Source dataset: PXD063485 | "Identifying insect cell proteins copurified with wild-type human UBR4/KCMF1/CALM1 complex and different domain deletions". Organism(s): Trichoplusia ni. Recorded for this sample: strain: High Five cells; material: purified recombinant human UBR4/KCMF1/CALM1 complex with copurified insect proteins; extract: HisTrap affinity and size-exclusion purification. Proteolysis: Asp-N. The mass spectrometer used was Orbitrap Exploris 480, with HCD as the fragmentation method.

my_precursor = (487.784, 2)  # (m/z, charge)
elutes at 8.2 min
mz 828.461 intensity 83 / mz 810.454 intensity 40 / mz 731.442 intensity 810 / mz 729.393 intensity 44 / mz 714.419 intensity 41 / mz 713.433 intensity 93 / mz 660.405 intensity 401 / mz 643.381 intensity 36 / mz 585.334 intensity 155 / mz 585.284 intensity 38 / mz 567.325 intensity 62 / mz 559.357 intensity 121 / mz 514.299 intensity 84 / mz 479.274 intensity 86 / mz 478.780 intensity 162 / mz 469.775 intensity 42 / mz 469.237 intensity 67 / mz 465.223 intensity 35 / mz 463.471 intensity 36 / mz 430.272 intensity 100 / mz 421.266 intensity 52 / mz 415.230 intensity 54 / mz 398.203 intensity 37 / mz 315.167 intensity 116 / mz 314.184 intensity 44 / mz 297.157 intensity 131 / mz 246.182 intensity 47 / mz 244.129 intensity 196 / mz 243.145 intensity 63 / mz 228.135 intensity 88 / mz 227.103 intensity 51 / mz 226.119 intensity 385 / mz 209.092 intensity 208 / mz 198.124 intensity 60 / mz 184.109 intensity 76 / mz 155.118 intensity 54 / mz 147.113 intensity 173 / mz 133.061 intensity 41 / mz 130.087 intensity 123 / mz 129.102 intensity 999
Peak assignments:
  147.113 y1+
  246.182 y2+
  559.357 y5+
  660.405 y6+
  731.442 y7+
  430.272 y8++
  244.129 b2+
  315.167 b3+
  729.393 b7+
  828.461 b8+
  129.102 y1-H2O+
  130.087 y1-NH3+
  643.381 y6-NH3+
  713.433 y7-H2O+
  714.419 y7-NH3+
  421.266 y8-H2O++
  226.119 b2-H2O+
  227.103 b2-NH3+
  297.157 b3-H2O+
  398.203 b4-H2O+
  469.237 b5-H2O+
  810.454 b8-H2O+
  478.780 precursor-H2O++
  479.274 precursor-NH3++
  243.145 internal NK
  314.184 internal ANK
  415.230 internal TANK
Shortlist:
* DKATANKVK | almost certain, 99%
Molecular formula: C41H75N13O14
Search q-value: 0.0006
Protein's organism: Trichoplusia ni
Order not shown by the fragments: A5-K7